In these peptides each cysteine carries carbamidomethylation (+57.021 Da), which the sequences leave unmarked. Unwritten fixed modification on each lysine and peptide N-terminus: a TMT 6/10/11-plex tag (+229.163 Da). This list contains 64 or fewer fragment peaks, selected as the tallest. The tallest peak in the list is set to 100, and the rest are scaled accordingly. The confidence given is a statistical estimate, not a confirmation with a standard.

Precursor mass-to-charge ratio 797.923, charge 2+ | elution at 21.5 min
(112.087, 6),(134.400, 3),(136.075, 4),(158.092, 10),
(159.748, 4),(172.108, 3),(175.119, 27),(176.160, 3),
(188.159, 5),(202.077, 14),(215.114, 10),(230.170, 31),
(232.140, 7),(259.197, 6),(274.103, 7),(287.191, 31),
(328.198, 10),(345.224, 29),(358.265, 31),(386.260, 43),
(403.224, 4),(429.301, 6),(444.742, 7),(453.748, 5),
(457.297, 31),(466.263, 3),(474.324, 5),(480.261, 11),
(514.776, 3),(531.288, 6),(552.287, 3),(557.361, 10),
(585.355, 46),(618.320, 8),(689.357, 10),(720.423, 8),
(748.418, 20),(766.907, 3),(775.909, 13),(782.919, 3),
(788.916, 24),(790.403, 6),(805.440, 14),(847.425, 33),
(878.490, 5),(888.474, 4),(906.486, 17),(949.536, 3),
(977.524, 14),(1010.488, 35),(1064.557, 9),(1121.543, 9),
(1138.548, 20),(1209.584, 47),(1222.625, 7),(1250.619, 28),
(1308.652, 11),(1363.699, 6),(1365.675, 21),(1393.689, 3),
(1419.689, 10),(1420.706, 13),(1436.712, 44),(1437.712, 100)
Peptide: GVAQYGTASGELGR (prob. 0.99)
Theoretical neutral mass: 1593.8314 Da | Matched intensity: 70% | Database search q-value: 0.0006 | Residues whose order the peaks leave open: G10-E11
Assigned peaks: 112.09 = imm. R-17, 136.08 = imm. Y, 158.09 = y1-17, 175.12 = y1, 215.11 = y2-17, 230.17 = tag ion, 232.14 = y2, 259.20 = a1, 274.10 = internal SGE, 287.19 = b1, 328.20 = y3-17, 345.22 = y3, 358.27 = a2, 386.26 = b2, 429.30 = a3, 457.30 = b3, 531.29 = y5, 557.36 = a4, 585.36 = b4, 618.32 = y6, 689.36 = y7, 720.42 = a5, 748.42 = b5, 788.92 = precursor-18^2+, 790.40 = y8, 805.44 = b6, 847.43 = y9, 878.49 = a7, 888.47 = b7-18, 906.49 = b7, 949.54 = a8, 977.52 = b8, 1010.49 = y10, 1064.56 = b9, 1138.55 = y11, 1209.58 = y12, 1222.63 = a11, 1250.62 = b11, 1308.65 = y13, 1363.70 = b12

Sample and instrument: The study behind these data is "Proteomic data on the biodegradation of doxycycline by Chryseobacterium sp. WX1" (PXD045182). In terms of species, the sample is from Chryseobacterium sp. P567. Experimental condition: strain: WX1; material: cells; time: 24 h; medium: doxycycline degradation medium. Proteolysis: trypsin. The fragmentation method was HCD, and the measurements were made on Orbitrap Exploris 480.